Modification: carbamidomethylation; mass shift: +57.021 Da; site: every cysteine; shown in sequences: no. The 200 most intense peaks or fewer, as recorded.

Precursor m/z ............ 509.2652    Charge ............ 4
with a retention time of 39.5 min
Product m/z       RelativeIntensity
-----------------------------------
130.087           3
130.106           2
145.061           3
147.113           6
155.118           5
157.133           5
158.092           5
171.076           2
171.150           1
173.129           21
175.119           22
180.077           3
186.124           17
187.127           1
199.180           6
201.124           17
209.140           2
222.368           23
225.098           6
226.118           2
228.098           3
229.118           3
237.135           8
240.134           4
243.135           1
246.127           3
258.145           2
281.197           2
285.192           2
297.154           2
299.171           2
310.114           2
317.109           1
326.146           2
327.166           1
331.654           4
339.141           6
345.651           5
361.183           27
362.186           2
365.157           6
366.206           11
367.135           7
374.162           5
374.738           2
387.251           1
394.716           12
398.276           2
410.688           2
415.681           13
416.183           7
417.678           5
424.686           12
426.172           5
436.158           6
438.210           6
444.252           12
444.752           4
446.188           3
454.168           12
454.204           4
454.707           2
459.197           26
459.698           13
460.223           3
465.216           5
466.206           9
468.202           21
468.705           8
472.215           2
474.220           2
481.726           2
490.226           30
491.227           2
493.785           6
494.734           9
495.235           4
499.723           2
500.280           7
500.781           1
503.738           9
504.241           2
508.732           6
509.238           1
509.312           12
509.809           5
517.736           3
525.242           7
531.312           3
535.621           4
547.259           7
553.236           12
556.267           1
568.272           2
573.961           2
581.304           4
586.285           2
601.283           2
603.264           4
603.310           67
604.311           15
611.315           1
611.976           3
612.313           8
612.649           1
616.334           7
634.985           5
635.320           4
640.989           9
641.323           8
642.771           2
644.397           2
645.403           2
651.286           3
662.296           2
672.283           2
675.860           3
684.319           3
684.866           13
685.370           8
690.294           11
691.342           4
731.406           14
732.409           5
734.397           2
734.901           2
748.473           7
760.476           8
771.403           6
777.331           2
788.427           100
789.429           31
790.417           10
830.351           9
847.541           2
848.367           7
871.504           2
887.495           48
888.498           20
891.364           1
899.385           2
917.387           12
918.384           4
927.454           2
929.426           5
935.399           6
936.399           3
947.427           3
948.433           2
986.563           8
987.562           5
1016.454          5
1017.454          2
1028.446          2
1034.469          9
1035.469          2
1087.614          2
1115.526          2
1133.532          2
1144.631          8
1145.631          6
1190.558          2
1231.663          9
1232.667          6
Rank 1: LSGGDHVHSGTVVGKLEGER, near certain
Formula: C85H140N28O30
Error: +1.3 ppm
Matched intensity: 56%
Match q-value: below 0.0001
Order taken from the database: G18-E19
Labelled peaks: y1 at 175.12; y3 at 361.18; y4 at 490.23; y5 at 603.31; y6 at 731.41; y6++ at 366.21; y7 at 788.43; y7++ at 394.72; y8 at 887.50; y8++ at 444.25; y9 at 986.56; y9++ at 493.79; y10 at 1087.61; y11 at 1144.63; y12 at 1231.66; y12++ at 616.33; y13++ at 684.87; y14++ at 734.40; y15+++ at 535.62; y16+++ at 573.96; y18+++ at 611.98; y19+++ at 640.99; b2 at 201.12; b3 at 258.15; b10 at 947.43; b10++ at 474.22; y1-NH3 at 158.09; y4-H2O at 472.22; y5-NH3 at 586.29; y7-NH3 at 771.40; y13-H2O++ at 675.86; b3-H2O at 240.13; b4-H2O at 297.15; b10-H2O at 929.43; b10-H2O++ at 465.22; a2 at 173.13; int(SG) at 145.06; int(GK) at 186.12; int(HV-CO) at 209.14; int(HS) at 225.10; int(HV) at 237.14; int(LE) at 243.14; int(VGK) at 285.19; int(GDH) at 310.11; int(SGGD) at 317.11; int(GGDH) at 367.14; int(VGKL) at 398.28; int(GK) iso1 at 187.13; y3 iso1 at 362.19; y8++ iso1 at 444.75; y4 iso1 at 491.23; y5 iso1 at 604.31; y19+++ iso1 at 641.32; y13++ iso1 at 685.37; y6 iso1 at 732.41; y14++ iso1 at 734.90; y7 iso1 at 789.43; y8 iso1 at 888.50; b10 iso1 at 948.43; y9 iso1 at 987.56; y11 iso1 at 1145.63; y12 iso1 at 1232.67

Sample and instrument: Source species: Cajanus cajan. The enzyme used for digestion was trypsin. Measurements were performed with Q Exactive HF as the instrument.